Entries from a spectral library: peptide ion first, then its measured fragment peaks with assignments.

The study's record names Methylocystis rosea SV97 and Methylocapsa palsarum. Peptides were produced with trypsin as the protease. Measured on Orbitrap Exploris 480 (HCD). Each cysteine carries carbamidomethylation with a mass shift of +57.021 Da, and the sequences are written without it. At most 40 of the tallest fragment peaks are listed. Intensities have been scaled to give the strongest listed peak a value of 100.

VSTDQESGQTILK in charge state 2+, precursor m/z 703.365
147.113 35 y1+
159.113 23 a2+
171.077 10 int. ST-H2O
187.109 31 b2+
189.088 17 int. ST
199.073 8 int. TD-H2O
199.181 22 int. IL-CO
217.082 15 int. TD
227.176 31 int. IL
234.146 29
244.094 8 int. DQ
260.198 37 y2+
270.146 25 b3-H2O+
286.106 9
345.142 11 int. TDQ
347.231 31
356.220 49
373.283 14 y3+
403.184 14 b4+
432.174 11 int. STDQ
444.259 8
469.307 8
470.307 8
474.331 18 y4+
476.274 29
493.272 13 y9-H2O++
502.275 9 y9++
601.315 14 y11-H2O++
601.808 11 y11-NH3++
659.413 34 y6+
746.444 100 y7+
857.472 12 y8-H2O+
875.487 84 y8+
986.513 31 y9-NH3+
1003.539 35 y9+
1004.554 16
1101.566 8
1118.575 58 y10+
1219.614 28 y11+
1306.657 21 y12+
ID confidence: high